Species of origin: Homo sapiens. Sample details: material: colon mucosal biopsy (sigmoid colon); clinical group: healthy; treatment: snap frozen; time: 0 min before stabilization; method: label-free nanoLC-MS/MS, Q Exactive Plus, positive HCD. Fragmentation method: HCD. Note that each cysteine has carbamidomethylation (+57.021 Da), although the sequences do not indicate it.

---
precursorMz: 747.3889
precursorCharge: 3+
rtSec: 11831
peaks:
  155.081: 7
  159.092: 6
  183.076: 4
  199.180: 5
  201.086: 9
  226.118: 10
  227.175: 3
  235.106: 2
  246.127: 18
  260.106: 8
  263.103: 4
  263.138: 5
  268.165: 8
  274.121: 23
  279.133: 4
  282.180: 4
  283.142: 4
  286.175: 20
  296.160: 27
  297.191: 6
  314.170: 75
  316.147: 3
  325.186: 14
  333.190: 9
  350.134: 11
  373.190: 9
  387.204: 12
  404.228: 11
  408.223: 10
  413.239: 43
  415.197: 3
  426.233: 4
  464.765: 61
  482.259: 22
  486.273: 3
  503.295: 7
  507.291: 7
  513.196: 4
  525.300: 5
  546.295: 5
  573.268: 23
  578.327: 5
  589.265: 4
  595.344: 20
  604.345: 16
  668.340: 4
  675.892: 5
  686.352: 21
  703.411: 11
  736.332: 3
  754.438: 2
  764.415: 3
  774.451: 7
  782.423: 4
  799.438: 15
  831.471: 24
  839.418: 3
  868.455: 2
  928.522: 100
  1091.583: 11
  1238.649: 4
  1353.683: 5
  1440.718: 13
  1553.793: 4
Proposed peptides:
1) (carb)-ATLVCLVSDFYPGAVTVAWK, very strong, 99%
Modified residues: carbamylation on the N-terminus
Elemental formula: C104H158N24O29S
Calculated mass: 2239.1347 Da
Explained intensity: 46%
Measured neutral mass: 2239.145 Da
Fragment matches:
928.522	y9+
464.765	y9++
831.471	y8+
604.345	y5+
325.186	int(PGAV)
1440.718	y13+
387.204	y3-NH3+
350.134	int(SDF)
703.411	y6+
1091.583	y10+
404.228	y3+
226.118	int(PGA)
333.190	y2+
373.190	int(LVC)
503.295	y4+
774.451	y7+
159.092	W immonium
1353.683	y12+
525.300	int(PGAVTV)
546.295	y10++
668.340	y12-H2O++
426.233	int(PGAVT)
782.423	b7-H2O+
1238.649	y11+
513.196	int(SDFY)
486.273	y4-NH3+